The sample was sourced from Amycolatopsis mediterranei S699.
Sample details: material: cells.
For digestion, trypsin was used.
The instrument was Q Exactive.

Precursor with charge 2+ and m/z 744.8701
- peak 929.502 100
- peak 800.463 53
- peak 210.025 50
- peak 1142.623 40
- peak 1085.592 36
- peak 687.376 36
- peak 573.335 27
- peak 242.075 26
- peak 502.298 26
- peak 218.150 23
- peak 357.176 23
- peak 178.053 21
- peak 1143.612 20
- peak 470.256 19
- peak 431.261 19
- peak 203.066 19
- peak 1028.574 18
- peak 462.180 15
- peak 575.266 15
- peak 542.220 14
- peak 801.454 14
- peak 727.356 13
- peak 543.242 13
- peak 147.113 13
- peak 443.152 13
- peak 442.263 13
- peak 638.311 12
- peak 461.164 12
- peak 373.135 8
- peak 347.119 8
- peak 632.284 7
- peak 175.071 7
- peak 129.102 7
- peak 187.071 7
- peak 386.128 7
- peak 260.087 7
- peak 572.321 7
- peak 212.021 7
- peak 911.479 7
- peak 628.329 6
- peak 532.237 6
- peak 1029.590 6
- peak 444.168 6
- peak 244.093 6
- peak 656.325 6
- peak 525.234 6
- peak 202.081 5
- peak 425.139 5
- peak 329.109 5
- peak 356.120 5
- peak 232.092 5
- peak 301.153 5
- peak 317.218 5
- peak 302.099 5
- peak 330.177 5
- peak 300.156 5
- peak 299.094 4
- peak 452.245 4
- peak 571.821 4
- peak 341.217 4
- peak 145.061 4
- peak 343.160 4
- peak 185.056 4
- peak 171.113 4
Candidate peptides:
#1 DSGSGGVELNAANVAK	almost certain
Molecular formula: C60H101N19O25
Precursor error: +2.7 ppm
Share of listed intensity explained: 63%
Cleavages seen: 14 of 15
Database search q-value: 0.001
Protein match: Phosphate-binding protein (RAM_46195, A0A9R0P7J7)
Position in protein: 268-283
Cleavage: one end was not made by the enzyme
Order not fixed by the main ion series: D1-S2
Peak labels: 147.11 (y1 +K), 218.15 (y2 +A), 317.22 (y3 +V), 431.26 (y4 +N), 502.30 (y5 +A), 573.34 (y6 +A), 687.38 (y7 +N), 800.46 (y8 +L), 929.50 (y9 +E), 1028.57 (y10 +V), 1085.59 (y11 +G), 1142.62 (y12 +G), 203.07 (b2 +DS), 260.09 (b3 +G), 347.12 (b4 +S), 461.16 (b6 +GG), 129.10 (y1-H2O), 185.06 (b2-H2O), 242.08 (b3-H2O), 329.11 (b4-H2O), 386.13 (b5-H2O), 443.15 (b6-H2O), 542.22 (b7-H2O), 175.07 (a2), 232.09 (a3), 145.06 (SG internal), 171.11 (VA internal), 202.08 (GSG internal), 343.16 (GGVE internal), 357.18 (ELN internal)